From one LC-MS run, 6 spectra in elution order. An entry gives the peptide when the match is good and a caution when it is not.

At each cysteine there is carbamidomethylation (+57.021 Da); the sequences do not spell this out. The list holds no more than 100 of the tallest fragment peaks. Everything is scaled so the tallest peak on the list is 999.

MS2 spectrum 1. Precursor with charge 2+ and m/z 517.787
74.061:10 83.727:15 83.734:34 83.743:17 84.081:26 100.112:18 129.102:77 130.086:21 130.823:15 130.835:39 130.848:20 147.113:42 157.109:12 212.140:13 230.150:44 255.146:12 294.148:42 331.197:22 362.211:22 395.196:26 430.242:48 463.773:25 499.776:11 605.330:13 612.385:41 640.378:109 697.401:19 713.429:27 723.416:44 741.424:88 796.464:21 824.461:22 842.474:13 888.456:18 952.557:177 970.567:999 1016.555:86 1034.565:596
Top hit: TATRPITKM[+15.9949]
Assignment confidence: fairly confident
Runners-up: none close
Matched intensity: 41%
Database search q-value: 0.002
Organism: Homo sapiens
Residues the ladder does not order: T1-R4, P5-I6, K8-M9
Matched peaks: 1034.565 is p | 640.378 is b6 | 741.424 is b7 | 430.242 is b4 | 723.416 is b7-H2O | 230.150 is y2-CH4SO | 294.148 is y2 | 612.385 is a6 | 713.429 is a7 | 84.081 is imm(K-NH3) | 395.196 is y3 | 362.211 is b7-H2O^2 | 331.197 is y3-CH4SO | 605.330 is y5 | 255.146 is b5-H2O^2 | 74.061 is a1

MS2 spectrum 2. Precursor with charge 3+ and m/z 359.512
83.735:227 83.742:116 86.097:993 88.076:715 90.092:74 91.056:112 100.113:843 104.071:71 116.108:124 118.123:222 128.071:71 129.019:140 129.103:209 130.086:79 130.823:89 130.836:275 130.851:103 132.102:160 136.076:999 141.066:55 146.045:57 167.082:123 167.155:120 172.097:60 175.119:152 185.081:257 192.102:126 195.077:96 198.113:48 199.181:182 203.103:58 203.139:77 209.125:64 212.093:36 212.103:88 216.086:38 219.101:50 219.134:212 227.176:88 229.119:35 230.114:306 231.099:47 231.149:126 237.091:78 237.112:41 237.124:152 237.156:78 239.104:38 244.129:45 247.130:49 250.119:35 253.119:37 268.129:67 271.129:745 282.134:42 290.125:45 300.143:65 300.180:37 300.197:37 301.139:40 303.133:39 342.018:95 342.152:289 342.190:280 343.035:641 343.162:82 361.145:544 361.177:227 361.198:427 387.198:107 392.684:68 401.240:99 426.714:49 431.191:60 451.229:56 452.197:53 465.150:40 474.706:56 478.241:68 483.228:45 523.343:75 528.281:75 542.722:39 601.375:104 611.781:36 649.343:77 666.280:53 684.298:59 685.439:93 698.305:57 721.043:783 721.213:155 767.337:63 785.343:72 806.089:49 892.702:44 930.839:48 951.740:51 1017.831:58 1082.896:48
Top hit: unidentified

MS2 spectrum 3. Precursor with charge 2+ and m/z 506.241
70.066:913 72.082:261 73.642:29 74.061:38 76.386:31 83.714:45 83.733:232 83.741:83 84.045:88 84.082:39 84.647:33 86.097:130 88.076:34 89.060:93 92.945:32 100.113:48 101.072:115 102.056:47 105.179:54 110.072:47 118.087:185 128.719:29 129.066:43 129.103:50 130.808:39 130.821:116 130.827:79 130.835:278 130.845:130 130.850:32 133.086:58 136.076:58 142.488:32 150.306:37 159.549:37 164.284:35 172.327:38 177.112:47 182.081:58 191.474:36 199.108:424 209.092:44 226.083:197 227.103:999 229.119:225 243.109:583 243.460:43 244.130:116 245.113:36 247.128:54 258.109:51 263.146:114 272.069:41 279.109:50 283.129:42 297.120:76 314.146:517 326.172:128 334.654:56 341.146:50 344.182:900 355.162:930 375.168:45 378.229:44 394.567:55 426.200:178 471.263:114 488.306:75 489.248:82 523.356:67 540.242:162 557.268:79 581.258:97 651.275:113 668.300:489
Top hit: NQAPEQPEV
Assignment confidence: confident
Runners-up: none close
Matched intensity: 70%
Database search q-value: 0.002
Organism: Homo sapiens
Residues the ladder does not order: N1-Q2, P4-E5
Matched peaks: 227.103 is internal-PE | 355.162 is internal-PEQ | 70.066 is imm(P) | 344.182 is y3 | 243.109 is b2 | 314.146 is b3 | 668.300 is b6 | 199.108 is internal-PE-CO | 72.082 is imm(V) | 229.119 is y2-H2O | 226.083 is b2-NH3 | 118.087 is y1 | 426.200 is internal-QAPE | 540.242 is b5 | 326.172 is y3-H2O | 101.072 is imm(Q) | 651.275 is b6-NH3 | 581.258 is internal-PEQPE | 84.045 is imm(E-H2O) | 297.120 is b3-NH3 | 247.128 is y2 | 258.109 is internal-EQ | 102.056 is imm(E) | 209.092 is internal-PE-H2O

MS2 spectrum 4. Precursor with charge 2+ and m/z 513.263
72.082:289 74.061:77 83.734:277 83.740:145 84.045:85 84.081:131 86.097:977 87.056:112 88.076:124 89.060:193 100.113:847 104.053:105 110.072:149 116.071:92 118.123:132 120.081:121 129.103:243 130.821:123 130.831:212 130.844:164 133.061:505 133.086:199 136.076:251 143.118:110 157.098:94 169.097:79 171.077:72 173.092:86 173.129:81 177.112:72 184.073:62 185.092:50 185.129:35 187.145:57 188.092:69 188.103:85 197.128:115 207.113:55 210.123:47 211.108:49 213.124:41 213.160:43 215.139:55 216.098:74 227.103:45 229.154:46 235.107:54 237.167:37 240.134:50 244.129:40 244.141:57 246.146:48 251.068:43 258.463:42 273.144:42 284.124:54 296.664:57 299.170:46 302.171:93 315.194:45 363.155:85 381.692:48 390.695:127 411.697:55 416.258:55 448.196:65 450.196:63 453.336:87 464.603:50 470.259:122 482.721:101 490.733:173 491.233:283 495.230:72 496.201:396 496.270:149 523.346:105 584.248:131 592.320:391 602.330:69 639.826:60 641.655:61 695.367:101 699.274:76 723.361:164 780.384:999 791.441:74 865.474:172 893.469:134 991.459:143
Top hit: RSPPPGMGLN
Assignment confidence: confident
Runners-up: none close
Matched intensity: 35%
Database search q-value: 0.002
Organism: Homo sapiens
Residues the ladder does not order: R1-S2
Matched peaks: 780.384 is b8 | 86.097 is imm(L/I) | 133.061 is y1 | 592.320 is b6 | 491.233 is y5 | 865.474 is a9 | 723.361 is b7 | 893.469 is b9 | 390.695 is b8^2 | 87.056 is imm(N) | 104.053 is imm(M) | 695.367 is a7 | 244.141 is b2 | 296.664 is b6^2 | 246.146 is y2 | 381.692 is b8-H2O^2

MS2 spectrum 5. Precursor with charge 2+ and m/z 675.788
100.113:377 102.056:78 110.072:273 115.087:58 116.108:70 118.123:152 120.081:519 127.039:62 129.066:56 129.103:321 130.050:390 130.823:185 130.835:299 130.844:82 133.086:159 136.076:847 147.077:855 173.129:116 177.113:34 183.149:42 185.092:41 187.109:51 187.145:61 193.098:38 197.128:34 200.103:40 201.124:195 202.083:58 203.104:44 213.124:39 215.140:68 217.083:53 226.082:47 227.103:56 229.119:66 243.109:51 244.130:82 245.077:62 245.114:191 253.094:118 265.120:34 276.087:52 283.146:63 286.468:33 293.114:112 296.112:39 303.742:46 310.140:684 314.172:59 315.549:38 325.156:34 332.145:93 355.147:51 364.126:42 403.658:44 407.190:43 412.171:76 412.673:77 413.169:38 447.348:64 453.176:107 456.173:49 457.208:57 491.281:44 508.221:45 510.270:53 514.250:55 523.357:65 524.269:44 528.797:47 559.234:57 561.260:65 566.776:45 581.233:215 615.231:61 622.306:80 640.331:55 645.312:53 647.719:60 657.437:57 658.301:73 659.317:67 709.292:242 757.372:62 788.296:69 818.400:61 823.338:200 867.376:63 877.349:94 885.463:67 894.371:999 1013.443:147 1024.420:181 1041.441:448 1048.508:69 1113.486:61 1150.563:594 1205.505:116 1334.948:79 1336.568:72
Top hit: HDEAQQNAFYQ
Assignment confidence: confident
Runners-up: none close
Matched intensity: 54%
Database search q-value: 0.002
Organism: Staphylococcus aureus
Residues the ladder does not order: H1-D2, E3-A4
Matched peaks: 894.371 is b8 | 147.077 is y1 | 136.076 is imm(Y) | 310.140 is y2 | 120.081 is imm(F) | 1041.441 is b9 | 130.050 is y1-NH3 | 110.072 is imm(H) | 709.292 is b6 | 581.233 is b5 | 823.338 is b7 | 1024.420 is b9-NH3 | 1013.443 is a9 | 253.094 is b2 | 293.114 is y2-NH3 | 453.176 is b4 | 877.349 is b8-NH3 | 102.056 is imm(E) | 412.673 is b7^2 M+1 | 412.171 is b7^2 | 245.077 is internal-DE | 457.208 is y3 | 129.066 is y1-H2O | 217.083 is internal-DE-CO | 355.147 is b6^2 | 243.109 is internal-QN | 403.658 is b7-NH3^2 | 364.126 is b3-H2O | 200.103 is internal-AQ

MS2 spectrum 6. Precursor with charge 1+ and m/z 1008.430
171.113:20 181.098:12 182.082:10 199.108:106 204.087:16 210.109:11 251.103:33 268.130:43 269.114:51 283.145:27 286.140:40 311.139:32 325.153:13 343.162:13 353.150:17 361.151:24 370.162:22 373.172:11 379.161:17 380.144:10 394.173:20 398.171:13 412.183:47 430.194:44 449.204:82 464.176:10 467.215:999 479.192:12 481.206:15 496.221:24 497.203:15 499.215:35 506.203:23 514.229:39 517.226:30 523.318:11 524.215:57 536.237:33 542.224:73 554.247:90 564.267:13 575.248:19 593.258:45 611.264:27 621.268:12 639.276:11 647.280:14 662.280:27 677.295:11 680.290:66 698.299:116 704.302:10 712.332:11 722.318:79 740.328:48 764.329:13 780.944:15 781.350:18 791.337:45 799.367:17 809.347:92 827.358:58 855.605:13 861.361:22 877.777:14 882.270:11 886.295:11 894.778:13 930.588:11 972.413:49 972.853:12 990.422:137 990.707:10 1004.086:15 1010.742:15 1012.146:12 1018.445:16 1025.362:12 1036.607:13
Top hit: FYSGSPTSY
Assignment confidence: confident
Runners-up: none close
Matched intensity: 76%
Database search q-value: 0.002
Organism: Homo sapiens
Residues the ladder does not order: none
Matched peaks: 467.215 is y4 | 990.422 is p-H2O | 698.299 is y7 | 199.108 is internal-PT | 809.347 is b8-H2O | 554.247 is y5 | 449.204 is y4-H2O | 722.318 is b7-H2O | 542.224 is b5 | 680.290 is y7-H2O | 827.358 is b8 | 524.215 is b5-H2O | 269.114 is y2 | 740.328 is b7 | 593.258 is y6-H2O | 268.130 is internal-SPT-H2O | 286.140 is internal-SPT | 514.229 is a5 | 251.103 is y2-H2O | 536.237 is y5-H2O | 311.139 is b2 | 283.145 is a2 | 611.264 is y6 | 370.162 is y3 | 861.361 is y8 | 171.113 is internal-PT-CO | 799.367 is a8 | 398.171 is b3 | 343.162 is internal-GSPT | 621.268 is b6-H2O | 181.098 is internal-PT-H2O | 639.276 is b6 | 712.332 is a7 | 373.172 is internal-SPTS | 182.082 is y1

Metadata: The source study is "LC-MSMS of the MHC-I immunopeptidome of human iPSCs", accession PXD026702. The sample under study is from Homo sapiens. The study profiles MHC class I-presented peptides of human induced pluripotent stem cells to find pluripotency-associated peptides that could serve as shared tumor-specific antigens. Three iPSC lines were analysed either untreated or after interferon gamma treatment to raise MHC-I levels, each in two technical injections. Sample conditions: strain: hiPSC22; material: cells; treatment: untreated; extract: MHC class I immunoprecipitation (W6/32). Protease treatment was omitted before the peptides were measured. Spectrometer: Q Exactive HF.